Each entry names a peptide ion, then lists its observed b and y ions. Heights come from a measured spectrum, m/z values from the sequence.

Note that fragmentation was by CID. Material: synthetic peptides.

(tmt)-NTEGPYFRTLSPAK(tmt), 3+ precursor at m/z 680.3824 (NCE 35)
272.69	4	y3 2+
316.20	4	y4 2+
344.21	9	b1
376.28	14	y1
445.26	6	b2
447.31	5	y2
501.32	3	y7 2+
544.37	37	y3
574.30	37	b3
574.85	12	y8 2+
597.81	21	b8 2+
631.40	41	y4
648.33	6	b9 2+
656.38	1	y9 2+
704.91	13	y10 2+
733.42	100	y11 2+
744.48	9	y5
748.39	10	b11 2+
797.94	12	y12 2+
832.44	6	b13 2+
845.53	17	y6
848.47	22	y13 2+
891.44	17	b6
1038.51	6	b7
1311.76	3	y9

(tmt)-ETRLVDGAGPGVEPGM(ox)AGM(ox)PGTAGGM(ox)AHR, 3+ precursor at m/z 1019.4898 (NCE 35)
472.27	91	b6 2+
641.85	9	b11 2+
691.39	27	b12 2+
755.91	91	b13 2+
773.83	36	y16 2+
906.46	27	b16 2+
941.98	18	b17 2+
943.54	100	b6
964.92	18	y20 2+
970.45	64	y10
993.43	18	y21 2+
1044.01	36	b19 2+
1057.46	82	y23 2+
1071.60	9	b8
1128.62	9	b9
1174.51	9	y12
1381.76	18	b12
1441.68	27	b28 2+
1510.81	55	b13
1546.66	27	y16

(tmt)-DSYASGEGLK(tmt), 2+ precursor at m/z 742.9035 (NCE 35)
345.20	60	b1
366.73	3	y5 2+
376.28	49	y1
410.24	1	y6 2+
432.23	30	b2
445.76	3	y7 2+
489.36	12	y2
546.38	100	y3
570.81	22	y9 2+
595.29	56	b3
666.33	64	b4
675.42	21	y4
732.45	36	y5
753.36	18	b5
810.38	14	b6
819.48	63	y6
890.51	56	y7
939.43	71	b7
996.45	23	b8
1053.58	32	y8
1109.53	34	b9
1140.61	78	y9

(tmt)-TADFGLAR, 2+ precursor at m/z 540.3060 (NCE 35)
175.12	5	y1
331.22	3	b1
402.26	2	b2
416.26	2	y4
517.28	98	b3
563.33	100	y5
664.35	1	b4
678.36	2	y6
721.37	9	b5
749.39	4	y7
834.46	11	b6
905.49	12	b7